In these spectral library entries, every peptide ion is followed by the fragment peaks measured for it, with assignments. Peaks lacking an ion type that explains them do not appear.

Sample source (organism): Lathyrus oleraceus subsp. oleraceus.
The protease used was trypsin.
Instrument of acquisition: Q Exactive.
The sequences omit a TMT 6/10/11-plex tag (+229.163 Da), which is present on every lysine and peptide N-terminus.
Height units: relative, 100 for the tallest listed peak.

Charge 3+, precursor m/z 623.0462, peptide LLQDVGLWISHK
110.071 14 immonium H
159.092 79 immonium W
173.128 3 IS-28 internal
187.108 2 DV-28 internal
197.103 2 SH-28 internal
201.123 4 IS internal
215.103 2 DV internal
225.098 7 SH internal
230.170 58 whole tag
242.150 2 LQ internal
244.093 4 QD internal
272.175 6 LW-28 internal
291.682 2 y3-18(2+)
300.170 2 LW internal
315.259 9 a1
343.254 26 b1
357.229 2 y4(2+)
376.275 64 y1
428.344 3 a2
441.756 4 y5-17(2+)
456.338 31 b2
513.335 58 y2
556.403 2 a3
584.397 18 b3
600.366 76 y3
699.423 91 b4
713.450 19 y4
770.497 5 a5
798.491 26 b5
838.488 2 b6-17
855.513 100 b6
899.531 7 y5
940.603 15 a7
968.599 40 b7
1154.678 3 b8
ID confidence: 0.99

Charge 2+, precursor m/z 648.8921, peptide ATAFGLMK
120.080 8 immonium F
230.170 100 whole tag
273.212 19 a1
276.135 2 AFG internal
301.207 34 b1
318.181 3 FGL internal
374.259 11 a2
376.275 35 y1
384.245 4 b2-18
402.255 33 b2
445.297 13 a3
455.282 3 b3-18
473.292 31 b3
507.316 21 y2
592.367 8 a4
620.361 18 b4
620.403 4 y3
677.375 33 b5
677.424 13 y4
762.471 15 a6
790.466 21 b6
824.490 16 y5
895.530 10 y6
921.504 5 b7
996.577 10 y7
1296.774 53 p
ID confidence: 0.99

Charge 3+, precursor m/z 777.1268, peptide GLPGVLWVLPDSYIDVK
136.076 16 immonium Y
159.092 84 immonium W
230.170 61 whole tag
300.119 8 PDS internal
372.282 7 a2
376.275 42 y1
400.275 18 b2
475.343 40 y2
554.349 20 b4
590.366 20 y3
625.422 11 a5
653.419 55 b5
766.502 100 b6
952.581 18 b7
1165.634 28 y8
ID confidence: 0.99